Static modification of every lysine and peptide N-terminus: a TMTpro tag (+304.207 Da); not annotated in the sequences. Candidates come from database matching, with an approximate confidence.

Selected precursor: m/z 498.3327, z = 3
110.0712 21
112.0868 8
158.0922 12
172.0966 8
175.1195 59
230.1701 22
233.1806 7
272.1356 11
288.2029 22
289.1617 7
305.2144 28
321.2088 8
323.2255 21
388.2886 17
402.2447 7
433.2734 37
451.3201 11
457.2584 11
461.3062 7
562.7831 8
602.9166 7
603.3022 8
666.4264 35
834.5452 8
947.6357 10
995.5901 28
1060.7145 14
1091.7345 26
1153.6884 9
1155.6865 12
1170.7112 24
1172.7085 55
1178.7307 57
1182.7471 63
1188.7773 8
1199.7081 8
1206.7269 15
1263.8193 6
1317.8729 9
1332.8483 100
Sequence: QIIKLNR (0.99)
Elemental formula: C55[13C]14H123N15[15N]4O16
Monoisotopic mass: 1491.9746 Da
Precursor mass error: +1.1 ppm
Matched intensity: 28%
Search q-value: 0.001
Taxon: Mus musculus
Residues the ladder does not order: none
Ion assignments:
110.0712 21 ?
112.0868 8 R-NH3 immonium
158.0922 12 y(1)-NH3+
172.0966 8 ?
175.1195 59 y(1)+
230.1701 22 ?
233.1806 7 ?
272.1356 11 y(2)-NH3+
288.2029 22 ?
289.1617 7 y(2)+
305.2144 28 intact tag
321.2088 8 ?
323.2255 21 ?
388.2886 17 ?
402.2447 7 y(3)+
433.2734 37 b(1)+
451.3201 11 ?
457.2584 11 ?
461.3062 7 ?
562.7831 8 ?
602.9166 7 b(5)++
603.3022 8 ?
666.4264 35 ?
834.5452 8 y(4)+
947.6357 10 y(5)+
995.5901 28 ?
1060.7145 14 y(6)+
1091.7345 26 b(4)+
1153.6884 9 ?
1155.6865 12 ?
1170.7112 24 ?
1172.7085 55 ?
1178.7307 57 ?
1182.7471 63 ?
1188.7773 8 ?
1199.7081 8 ?
1206.7269 15 ?
1263.8193 6 ?
1317.8729 9 ?
1332.8483 100 ?

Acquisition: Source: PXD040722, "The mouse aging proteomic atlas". Derived from Mus musculus. Sample conditions: strain: C57BL/6J; genotype: wild type; mixed in run: ages 6, 15, 24 and 30 months. Enzymatic digestion was performed using trypsin. The mass spectrometer used for acquisition was Orbitrap Fusion Lumos.